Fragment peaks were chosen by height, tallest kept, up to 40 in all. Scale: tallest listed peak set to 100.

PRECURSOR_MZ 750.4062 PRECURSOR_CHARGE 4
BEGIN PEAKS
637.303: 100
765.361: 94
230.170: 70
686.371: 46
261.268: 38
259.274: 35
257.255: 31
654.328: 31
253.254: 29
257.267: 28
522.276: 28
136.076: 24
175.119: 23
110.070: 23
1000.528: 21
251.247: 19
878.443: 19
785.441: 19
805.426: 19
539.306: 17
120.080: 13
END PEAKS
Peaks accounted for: y1 175.119; y4 539.306; y5 686.371; y6 785.441; y8 1000.528; b2 522.276; b3 637.303; b4 765.361; b5 878.443; b10²⁺ 805.426; immonium H 110.070; immonium F 120.080; immonium Y 136.076; intact tag 230.170
ID: [+229.1629]-YEDQLSDTAK[+229.1629]LYINTVFNIHR
Match confidence: firm
Competing matches: none found
Elemental formula: C130[13C]8H214N32[15N]2O40
Error: -0.3 ppm
Explained intensity: 71%
From protein: Protocadherin Fat 4 (MGAL_10B040811, A0A8B6CNR6)
Position in protein: 3120-3140
Species: Mytilus galloprovincialis
Neutral mass: 2997.596 Da
Residues the ladder does not order: Y1-E2, S6-K10, L11-I13, N14-T15, N18-H20

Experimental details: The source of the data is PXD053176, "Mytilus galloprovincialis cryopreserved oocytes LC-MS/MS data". Organism of origin: Mytilus galloprovincialis. Enzyme used for proteolysis: trypsin. What were the spectra measured on? LTQ Orbitrap Elite.